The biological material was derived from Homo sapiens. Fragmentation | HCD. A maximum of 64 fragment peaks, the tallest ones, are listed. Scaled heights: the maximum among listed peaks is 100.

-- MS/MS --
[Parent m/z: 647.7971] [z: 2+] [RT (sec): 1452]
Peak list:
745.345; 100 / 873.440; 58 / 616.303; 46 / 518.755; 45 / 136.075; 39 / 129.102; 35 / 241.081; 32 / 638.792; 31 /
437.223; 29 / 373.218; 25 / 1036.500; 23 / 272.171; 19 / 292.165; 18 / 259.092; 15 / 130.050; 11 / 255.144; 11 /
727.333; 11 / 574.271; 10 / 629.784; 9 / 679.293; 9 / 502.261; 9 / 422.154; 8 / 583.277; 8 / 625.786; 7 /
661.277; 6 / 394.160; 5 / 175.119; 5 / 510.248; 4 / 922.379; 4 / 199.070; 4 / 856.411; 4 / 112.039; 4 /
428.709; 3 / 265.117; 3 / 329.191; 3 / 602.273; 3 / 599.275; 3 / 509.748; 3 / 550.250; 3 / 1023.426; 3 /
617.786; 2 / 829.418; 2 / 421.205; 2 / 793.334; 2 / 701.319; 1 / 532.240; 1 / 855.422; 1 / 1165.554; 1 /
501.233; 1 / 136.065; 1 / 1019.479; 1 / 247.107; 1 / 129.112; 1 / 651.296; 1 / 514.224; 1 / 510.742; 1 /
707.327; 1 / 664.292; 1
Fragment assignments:
mz,ion
129.11,imm(R)
130.05,b1
136.08,imm(Y)
175.12,y1
241.08,b2-H2O
255.14,y2-NH3
259.09,b2
272.17,y2
292.17,int YK
373.22,y3
394.16,a3
421.21,int EYK
422.15,b3
428.71,y7-NH3^2+
437.22,y7^2+
501.23,int KENE
502.26,y4
509.75,y8-H2O^2+
518.76,y8^2+
532.24,b4-H2O
550.25,b4
574.27,y9-H2O^2+
583.28,y9^2+
599.28,y5-NH3
616.30,y5
638.79,prec-H2O^2+
651.30,a5
661.28,b5-H2O
679.29,b5
727.33,y6-H2O
745.35,y6
793.33,b6
855.42,y7-H2O
856.41,y7-NH3
873.44,y7
922.38,b7
1019.48,y8-NH3
1023.43,b8
1036.50,y8
1165.55,y9
Best hit: [+42.0106]-SEYKENETPR
Est. probability: 99%
Modified residues: acetylation on the N-terminus
Elemental formula: C54H83N15O22
Monoisotopic mass: 1293.5837 Da
Mass error: -3.1 ppm
Explained intensity: 88%
Bonds covered: 9 of 9
Source protein: Putative ankyrin repeat domain-containing protein 26-like protein (ANKRD26P1, Q6NSI1)
Species: Homo sapiens
Observed mass: 1293.580 Da
Stretches of unproven order: none